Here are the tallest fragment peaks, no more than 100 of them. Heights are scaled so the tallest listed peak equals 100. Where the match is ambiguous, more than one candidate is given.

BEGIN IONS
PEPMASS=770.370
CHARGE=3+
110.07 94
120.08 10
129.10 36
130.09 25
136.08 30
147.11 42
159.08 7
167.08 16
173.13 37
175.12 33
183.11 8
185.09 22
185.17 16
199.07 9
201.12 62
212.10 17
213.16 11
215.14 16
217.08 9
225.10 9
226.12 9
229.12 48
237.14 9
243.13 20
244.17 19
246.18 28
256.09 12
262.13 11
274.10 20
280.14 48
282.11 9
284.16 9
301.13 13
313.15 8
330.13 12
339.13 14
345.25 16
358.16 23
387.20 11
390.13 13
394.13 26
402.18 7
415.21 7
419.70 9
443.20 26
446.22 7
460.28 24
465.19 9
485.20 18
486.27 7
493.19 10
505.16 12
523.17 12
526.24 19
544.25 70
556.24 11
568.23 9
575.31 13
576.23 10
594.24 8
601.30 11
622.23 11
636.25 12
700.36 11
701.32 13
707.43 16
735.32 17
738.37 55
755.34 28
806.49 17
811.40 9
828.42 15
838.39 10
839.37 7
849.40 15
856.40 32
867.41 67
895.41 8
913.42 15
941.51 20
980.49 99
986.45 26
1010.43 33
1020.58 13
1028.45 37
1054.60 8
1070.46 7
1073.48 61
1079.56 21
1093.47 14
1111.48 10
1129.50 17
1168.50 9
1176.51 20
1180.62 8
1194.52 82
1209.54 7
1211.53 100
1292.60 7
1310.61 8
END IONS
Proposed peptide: AAHYTPNTGDTTVLEYDDVVK
Probability correct: 0.99
Modifications: none
Bond coverage: 17 of 20
Neutral mass: 2308.088 Da
Termini: one end was not made by the enzyme
Order taken from the database: A1-H3, P6-N7
Fragment assignments:
  110.07 H immonium
  129.10 y1-H2O
  130.09 y1-NH3
  136.08 Y immonium
  147.11 y1
  159.08 int(TG)
  173.13 y3^2+
  183.11 int(TV-H2O)
  185.17 int(VL-CO)
  199.07 int(DT-H2O)
  201.12 int(TV)
  212.10 int(PN)
  213.16 int(VL)
  215.14 int(LE-CO)
  217.08 int(DT)
  243.13 int(LE)
  246.18 y2
  256.09 int(TGD-H2O)
  262.13 b3-H2O
  274.10 int(TGD)
  280.14 b3
  301.13 int(HY)
  313.15 int(TPN)
  330.13 int(DDV)
  345.25 y3
  394.13 int(YDD)
  402.18 int(HYT)
  415.21 a4
  419.70 b8-H2O^2+
  443.20 b4
  460.28 y4
  485.20 int(PNTGD)
  523.17 int(EYDD)
  526.24 b5-H2O
  544.25 b5
  556.24 b11-H2O^2+
  575.31 y5
  738.37 y6
  755.34 b7
  838.39 b8-H2O
  839.37 b8-NH3
  849.40 y7-H2O
  856.40 b8
  867.41 y7
  895.41 b9-H2O
  913.42 b9
  980.49 y8
  1010.43 b10-H2O
  1028.45 b10
  1073.48 b20-NH3^2+
  1079.56 y9
  1111.48 b11-H2O
  1129.50 b11
  1180.62 y10

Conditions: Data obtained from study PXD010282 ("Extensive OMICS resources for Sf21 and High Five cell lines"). Species in the dataset: Spodoptera frugiperda and Trichoplusia ni. Experimental condition: strain: Sf21; material: cells; extract: tryptic peptides, high pH reversed-phase prefractionated; method: MaxQuant Andromeda peak list, HCD FTMS. The proteins underwent trypsin digestion. Charge deconvolution was applied to those fragments whose charge was readable.